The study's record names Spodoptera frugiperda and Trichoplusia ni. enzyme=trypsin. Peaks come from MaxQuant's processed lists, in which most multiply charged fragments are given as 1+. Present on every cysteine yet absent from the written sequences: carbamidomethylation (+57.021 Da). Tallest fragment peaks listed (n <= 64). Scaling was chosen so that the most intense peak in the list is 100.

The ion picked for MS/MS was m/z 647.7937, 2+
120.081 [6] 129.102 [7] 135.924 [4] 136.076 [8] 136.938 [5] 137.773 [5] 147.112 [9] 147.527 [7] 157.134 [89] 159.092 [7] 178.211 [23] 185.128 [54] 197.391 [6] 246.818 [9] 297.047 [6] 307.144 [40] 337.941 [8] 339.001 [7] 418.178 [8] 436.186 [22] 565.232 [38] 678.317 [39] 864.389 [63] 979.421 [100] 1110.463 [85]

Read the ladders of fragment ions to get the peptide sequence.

Precursor m/z 647.7937, charge 2+, neutral mass 1293.573 Da.

y ions: C-terminus first, starting mass water plus a proton (19.018):
y1 147.112: +128.094 = K
y2 307.144: +160.032 = C(+57.02)
y3 436.186: +129.042 = E
y4 565.232: +129.046 = E
y5 678.317: +113.085 = L/I
y6 864.389: +186.072 = W
y7 979.421: +115.032 = D
y8 1110.463: +131.042 = M
Whole peptide (MH+) minus the last y ion: 184.12 = a gap that fits A + L/I (order open)

The steps fix <184.12>MDWLEECK, where a mass stands for residues that they leave open. Leu and Ile weigh the same, so both are written L.

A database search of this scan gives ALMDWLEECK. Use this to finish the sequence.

184.12 = AL (calculated 184.121)
Total: 1293.573 Da calculated, 1293.573 Da from the precursor.

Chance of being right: 99%
Fragment annotation:
m/z 147.11: y1
m/z 307.14: y2
m/z 436.19: y3
m/z 565.23: y4
m/z 678.32: y5
m/z 864.39: y6
m/z 979.42: y7
m/z 1110.46: y8
m/z 185.13: b2
m/z 129.10: y1-H2O
m/z 418.18: y3-H2O
m/z 157.13: a2
m/z 159.09: Imm-W